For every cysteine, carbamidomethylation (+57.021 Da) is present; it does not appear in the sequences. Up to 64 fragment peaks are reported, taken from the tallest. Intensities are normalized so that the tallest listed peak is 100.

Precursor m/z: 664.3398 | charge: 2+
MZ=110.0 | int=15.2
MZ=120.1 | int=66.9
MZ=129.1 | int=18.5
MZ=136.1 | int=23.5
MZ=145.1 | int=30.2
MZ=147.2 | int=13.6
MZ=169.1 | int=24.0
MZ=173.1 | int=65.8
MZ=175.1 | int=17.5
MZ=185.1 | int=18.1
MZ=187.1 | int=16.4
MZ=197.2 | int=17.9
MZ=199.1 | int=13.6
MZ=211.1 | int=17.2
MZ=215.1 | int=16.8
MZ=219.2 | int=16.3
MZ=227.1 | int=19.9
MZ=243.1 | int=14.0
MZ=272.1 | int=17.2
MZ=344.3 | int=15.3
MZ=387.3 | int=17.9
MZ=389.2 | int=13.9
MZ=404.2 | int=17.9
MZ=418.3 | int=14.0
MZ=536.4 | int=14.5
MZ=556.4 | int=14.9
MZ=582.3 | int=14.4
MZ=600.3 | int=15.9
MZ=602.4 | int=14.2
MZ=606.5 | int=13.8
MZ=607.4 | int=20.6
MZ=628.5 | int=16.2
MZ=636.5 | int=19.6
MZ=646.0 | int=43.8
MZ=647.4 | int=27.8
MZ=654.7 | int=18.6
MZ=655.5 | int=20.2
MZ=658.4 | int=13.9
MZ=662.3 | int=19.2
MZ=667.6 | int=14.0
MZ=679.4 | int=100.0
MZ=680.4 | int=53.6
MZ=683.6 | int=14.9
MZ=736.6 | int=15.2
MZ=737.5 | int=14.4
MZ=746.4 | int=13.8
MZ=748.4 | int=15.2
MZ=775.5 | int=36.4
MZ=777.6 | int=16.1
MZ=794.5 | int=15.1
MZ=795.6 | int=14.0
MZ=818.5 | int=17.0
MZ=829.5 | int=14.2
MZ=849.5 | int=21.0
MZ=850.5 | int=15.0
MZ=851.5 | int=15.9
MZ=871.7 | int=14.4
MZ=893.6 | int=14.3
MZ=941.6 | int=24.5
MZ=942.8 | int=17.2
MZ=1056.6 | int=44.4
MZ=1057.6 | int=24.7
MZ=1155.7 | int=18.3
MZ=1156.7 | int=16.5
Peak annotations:
175.1 → y1
582.3 → y4
679.4 → y5
794.5 → y6
941.6 → y7
1056.6 → y8
1155.7 → y9
173.1 → b2
272.1 → b3
387.3 → b4
746.4 → b7
145.1 → a2
655.5 → p-H2O++
120.1 → Imm-F
680.4 → y5 isotope
1057.6 → y8 isotope
1156.7 → y9 isotope
Matches:
1. TAVDFDPLFFR, probability 99%
Calculated monoisotopic mass: 1326.6608 Da | Precursor error: +3.2 ppm | Cleavages seen: 7 of 10 | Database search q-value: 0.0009 | From protein: Uncharacterized protein (TGME49_292975, A0A125YQR9) | Measured neutral mass: 1326.665 Da

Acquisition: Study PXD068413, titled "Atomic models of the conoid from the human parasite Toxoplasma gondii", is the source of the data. The biological source of the sample is Toxoplasma gondii. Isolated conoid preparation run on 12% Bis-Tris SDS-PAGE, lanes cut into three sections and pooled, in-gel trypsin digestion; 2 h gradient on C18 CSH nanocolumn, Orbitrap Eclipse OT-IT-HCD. The protease used was trypsin. Measurements were performed with Orbitrap Eclipse as the instrument. Fragment masses are of low resolution, good to about 0.5 m/z.